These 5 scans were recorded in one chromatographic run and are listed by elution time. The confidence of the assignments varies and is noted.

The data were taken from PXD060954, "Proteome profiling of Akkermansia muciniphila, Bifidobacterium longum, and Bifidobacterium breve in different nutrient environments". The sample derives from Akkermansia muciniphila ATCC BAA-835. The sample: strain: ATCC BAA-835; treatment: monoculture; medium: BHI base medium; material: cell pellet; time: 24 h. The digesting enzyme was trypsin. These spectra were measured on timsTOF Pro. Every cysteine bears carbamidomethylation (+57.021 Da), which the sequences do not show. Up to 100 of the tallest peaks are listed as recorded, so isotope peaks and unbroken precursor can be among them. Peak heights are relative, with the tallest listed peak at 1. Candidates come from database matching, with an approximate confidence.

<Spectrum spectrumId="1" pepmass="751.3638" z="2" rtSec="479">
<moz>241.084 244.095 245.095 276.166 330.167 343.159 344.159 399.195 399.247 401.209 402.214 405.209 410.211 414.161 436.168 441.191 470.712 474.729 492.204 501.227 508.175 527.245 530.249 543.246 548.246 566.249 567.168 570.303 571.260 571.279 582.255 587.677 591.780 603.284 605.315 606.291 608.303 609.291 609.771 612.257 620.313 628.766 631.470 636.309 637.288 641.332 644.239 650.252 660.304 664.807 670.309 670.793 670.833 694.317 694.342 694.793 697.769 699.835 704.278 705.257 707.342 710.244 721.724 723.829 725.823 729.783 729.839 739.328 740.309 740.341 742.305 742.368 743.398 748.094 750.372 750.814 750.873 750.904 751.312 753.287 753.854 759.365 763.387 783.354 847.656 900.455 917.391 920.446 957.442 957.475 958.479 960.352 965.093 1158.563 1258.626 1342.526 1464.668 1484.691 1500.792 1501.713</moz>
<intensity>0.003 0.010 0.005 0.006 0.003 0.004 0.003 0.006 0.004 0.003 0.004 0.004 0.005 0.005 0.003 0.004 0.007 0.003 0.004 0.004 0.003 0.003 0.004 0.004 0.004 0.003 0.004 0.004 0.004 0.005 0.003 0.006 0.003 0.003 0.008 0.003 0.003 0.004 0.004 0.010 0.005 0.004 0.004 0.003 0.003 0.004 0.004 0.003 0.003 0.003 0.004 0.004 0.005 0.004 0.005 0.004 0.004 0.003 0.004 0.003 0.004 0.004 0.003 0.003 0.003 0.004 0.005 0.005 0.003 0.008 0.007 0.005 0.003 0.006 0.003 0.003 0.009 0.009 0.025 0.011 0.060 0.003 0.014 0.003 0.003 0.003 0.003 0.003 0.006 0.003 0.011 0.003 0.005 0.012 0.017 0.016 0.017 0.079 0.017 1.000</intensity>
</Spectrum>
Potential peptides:
1) NEVTTGHSASIETR, 0.60
2) other, 0.40
Identified fragments:
mz,ion
244.095,b2
276.166,y2
343.159,b3
405.209,y3
527.245,b5-H2O
571.279,y11-H2O(2+)
605.315,y5
694.342,y13(2+)
739.328,b7
742.368,precursor-H2O(2+)
763.387,y7
900.455,y8
957.475,y9
1258.626,y12

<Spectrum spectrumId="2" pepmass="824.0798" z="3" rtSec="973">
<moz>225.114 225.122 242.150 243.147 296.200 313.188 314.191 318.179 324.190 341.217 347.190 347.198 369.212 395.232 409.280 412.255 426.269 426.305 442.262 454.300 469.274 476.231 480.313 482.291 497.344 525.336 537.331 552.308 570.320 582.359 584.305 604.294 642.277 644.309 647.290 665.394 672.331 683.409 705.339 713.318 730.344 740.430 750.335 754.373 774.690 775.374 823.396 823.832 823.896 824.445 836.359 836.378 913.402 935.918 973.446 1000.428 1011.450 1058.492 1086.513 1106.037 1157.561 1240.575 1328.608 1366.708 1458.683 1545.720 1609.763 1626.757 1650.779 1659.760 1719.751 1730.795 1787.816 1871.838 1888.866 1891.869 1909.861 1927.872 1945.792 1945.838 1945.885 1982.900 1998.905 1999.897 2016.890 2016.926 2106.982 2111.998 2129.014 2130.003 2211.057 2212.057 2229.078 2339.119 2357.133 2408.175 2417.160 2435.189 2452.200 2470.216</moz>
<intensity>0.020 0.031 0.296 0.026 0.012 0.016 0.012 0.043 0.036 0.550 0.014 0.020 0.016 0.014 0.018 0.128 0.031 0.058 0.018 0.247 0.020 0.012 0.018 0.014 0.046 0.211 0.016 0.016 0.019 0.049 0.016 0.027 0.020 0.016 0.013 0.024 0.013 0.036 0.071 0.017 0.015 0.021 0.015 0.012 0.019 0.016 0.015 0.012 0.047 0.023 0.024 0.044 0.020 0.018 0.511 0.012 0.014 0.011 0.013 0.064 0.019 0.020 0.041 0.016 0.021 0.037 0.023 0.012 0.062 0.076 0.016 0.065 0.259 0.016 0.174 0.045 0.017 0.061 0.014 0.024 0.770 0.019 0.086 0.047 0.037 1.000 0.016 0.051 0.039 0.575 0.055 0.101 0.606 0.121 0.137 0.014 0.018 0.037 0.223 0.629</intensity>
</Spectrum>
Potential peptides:
1) IQVIAGTGANSTAEAIHMTQEAEK, 0.99
PTMs: none
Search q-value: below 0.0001
Protein: 4-hydroxy-tetrahydrodipicolinate synthase (dapA, B2UMF2)
Position in protein: 71-94
Identified fragments:
mz,ion
225.122,b2-NH3
242.150,b2
324.190,b3-NH3
341.217,b3
347.190,y3
412.255,internal-QVIA
426.305,a4
454.300,b4
476.231,y4
497.344,a5
525.336,b5
582.359,b6
604.294,y5
665.394,b7-H2O
683.409,b7
705.339,y6
740.430,b8
836.378,y7
973.446,y8
1086.513,y9
1106.037,y22-H2O(2+)
1157.561,y10
1458.683,y13
1545.720,y14
1659.760,y15
1730.795,y16
1787.816,y17
1871.838,y18-NH3
1888.866,y18
1927.872,y19-H2O
1945.885,y19
1998.905,y20-H2O
1999.897,y20-H2O 13C
2016.926,y20
2111.998,y21-H2O
2130.003,y21
2211.057,y22-H2O
2212.057,y22-NH3
2229.078,y22
2339.119,y23-H2O
2357.133,y23
2470.216,precursor
Probably mixed in: GFIIGGSTYEANSSSR (2+), giving b3 318.179, y7 750.335, y8 913.402, y13 1328.608

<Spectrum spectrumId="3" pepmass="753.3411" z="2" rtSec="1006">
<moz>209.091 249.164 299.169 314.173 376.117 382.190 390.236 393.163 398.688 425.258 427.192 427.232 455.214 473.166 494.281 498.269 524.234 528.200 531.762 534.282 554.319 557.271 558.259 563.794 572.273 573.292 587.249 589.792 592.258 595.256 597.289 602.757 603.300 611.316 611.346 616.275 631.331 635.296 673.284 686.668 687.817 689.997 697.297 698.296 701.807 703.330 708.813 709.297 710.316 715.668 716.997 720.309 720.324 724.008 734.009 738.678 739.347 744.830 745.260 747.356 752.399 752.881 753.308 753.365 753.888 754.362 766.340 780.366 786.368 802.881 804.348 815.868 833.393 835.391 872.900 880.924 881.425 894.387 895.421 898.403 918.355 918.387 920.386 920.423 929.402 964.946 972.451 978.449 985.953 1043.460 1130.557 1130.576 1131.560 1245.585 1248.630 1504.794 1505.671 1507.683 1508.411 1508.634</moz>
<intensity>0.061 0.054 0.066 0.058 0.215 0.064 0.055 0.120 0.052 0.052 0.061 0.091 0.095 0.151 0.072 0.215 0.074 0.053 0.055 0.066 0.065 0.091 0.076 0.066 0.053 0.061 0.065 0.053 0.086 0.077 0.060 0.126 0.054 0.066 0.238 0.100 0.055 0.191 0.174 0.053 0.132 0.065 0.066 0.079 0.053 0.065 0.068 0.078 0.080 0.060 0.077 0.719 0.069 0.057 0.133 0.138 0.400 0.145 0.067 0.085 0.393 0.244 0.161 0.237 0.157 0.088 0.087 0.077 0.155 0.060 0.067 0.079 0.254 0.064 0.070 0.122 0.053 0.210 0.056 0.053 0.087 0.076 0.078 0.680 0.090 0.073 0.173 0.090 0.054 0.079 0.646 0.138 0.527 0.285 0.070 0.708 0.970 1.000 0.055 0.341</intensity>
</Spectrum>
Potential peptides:
1) MEDPLSLEQCAGR, 0.99
PTMs: only the fixed ones
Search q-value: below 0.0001
Protein: LUD domain-containing protein (Amuc_1287, B2URM7)
Position in protein: 1-13
Identified fragments:
mz,ion
376.117,b3
455.214,internal-EDPL
473.166,b4
557.271,y10-NH3(2+)
673.284,b6
687.817,y12(2+)
720.309,y6
744.830,precursor-NH3(2+)
786.368,b7
833.393,y7
920.423,y8
1043.460,b9
1130.557,y10
1131.560,y10 13C
1245.585,y11
1505.671,precursor

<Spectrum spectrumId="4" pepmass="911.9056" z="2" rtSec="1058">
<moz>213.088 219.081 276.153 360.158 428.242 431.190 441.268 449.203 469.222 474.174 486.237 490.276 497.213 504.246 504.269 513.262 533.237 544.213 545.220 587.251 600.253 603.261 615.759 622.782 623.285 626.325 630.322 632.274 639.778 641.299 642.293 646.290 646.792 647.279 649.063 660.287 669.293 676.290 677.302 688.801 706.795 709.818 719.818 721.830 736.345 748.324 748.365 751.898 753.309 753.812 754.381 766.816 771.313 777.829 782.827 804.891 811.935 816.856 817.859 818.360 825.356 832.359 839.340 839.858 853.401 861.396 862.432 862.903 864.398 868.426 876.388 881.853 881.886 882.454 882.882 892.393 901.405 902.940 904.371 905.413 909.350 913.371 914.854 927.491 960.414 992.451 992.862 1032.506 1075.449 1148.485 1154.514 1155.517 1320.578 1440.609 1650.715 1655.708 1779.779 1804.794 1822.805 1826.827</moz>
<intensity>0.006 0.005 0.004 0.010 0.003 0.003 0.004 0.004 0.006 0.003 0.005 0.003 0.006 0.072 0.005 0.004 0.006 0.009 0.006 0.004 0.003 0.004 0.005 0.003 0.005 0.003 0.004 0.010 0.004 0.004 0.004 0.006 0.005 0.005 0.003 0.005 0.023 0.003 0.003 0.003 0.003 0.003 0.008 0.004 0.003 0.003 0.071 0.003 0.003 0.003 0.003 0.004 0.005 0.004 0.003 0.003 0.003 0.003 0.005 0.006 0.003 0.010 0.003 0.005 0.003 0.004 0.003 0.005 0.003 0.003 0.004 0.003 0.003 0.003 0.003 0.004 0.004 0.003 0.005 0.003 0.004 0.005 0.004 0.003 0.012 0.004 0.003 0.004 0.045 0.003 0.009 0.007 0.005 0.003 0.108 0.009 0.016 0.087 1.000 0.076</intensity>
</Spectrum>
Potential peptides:
1) ATPDFHYQDPFPMEK, 0.90
PTMs: none
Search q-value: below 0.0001
Protein: Fumarate hydratase class I (Amuc_2144, B2UPS4)
Position in protein: 2-16
Identified fragments:
mz,ion
276.153,y2
486.237,y4-H2O
497.213,internal-PDFH
504.246,y4
544.213,internal-HYQD
545.220,internal-HYQD 13C
641.299,a6
646.290,y10(2+)
646.792,y10(2+) 13C
660.287,b11(2+)
669.293,b6
719.818,y11(2+)
748.365,y6
816.856,y13-H2O(2+)
832.359,b7
876.388,y14(2+)
960.414,b8
1075.449,b9
1154.514,y9
1155.517,y9 13C
1650.715,y13
1822.805,precursor

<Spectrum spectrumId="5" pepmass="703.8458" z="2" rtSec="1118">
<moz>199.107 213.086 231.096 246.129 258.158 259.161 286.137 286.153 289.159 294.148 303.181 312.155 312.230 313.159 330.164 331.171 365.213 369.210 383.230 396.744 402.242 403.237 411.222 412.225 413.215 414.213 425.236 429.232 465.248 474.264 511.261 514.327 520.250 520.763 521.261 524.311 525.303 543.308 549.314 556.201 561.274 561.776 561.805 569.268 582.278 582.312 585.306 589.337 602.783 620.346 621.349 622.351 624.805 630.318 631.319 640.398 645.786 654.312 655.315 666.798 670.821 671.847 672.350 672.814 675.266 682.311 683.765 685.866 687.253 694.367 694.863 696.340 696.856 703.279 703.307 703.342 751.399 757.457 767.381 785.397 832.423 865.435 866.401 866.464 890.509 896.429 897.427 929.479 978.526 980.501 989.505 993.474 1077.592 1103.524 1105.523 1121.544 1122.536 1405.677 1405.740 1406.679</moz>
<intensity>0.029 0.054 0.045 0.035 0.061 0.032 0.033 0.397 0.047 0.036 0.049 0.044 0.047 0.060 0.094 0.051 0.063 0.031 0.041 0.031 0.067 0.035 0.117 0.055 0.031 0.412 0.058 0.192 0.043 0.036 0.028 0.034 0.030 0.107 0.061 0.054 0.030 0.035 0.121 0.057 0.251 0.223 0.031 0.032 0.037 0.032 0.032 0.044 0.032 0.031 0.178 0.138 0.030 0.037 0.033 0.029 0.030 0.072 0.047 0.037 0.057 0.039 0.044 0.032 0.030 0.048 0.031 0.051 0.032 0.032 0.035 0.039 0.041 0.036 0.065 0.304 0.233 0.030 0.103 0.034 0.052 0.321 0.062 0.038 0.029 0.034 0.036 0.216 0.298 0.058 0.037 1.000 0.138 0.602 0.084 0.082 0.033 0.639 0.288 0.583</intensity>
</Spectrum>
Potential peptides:
1) VWQPEM[Oxidation]AFLNR, 0.99
PTMs: oxidation on M6
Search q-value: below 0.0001
Protein: SSS sodium solute transporter superfamily (Amuc_0970, B2UQR7)
Position in protein: 693-703
Identified fragments:
mz,ion
258.158,a2
286.153,b2
289.159,y2
402.242,y3
414.213,b3
511.261,b4
549.314,y4
561.274,y9(2+)
561.776,y9(2+) 13C
620.346,y5
645.786,y10-NH3(2+)
654.312,y10(2+)
671.847,precursor-CH4SO(2+)
672.350,precursor-CH4SO(2+) 13C
767.381,y6
832.423,y7-CH4SO
896.429,y7
897.427,y7 13C
929.479,y8-CH4SO
993.474,y8
1103.524,y9-H2O
1121.544,y9
1406.679,precursor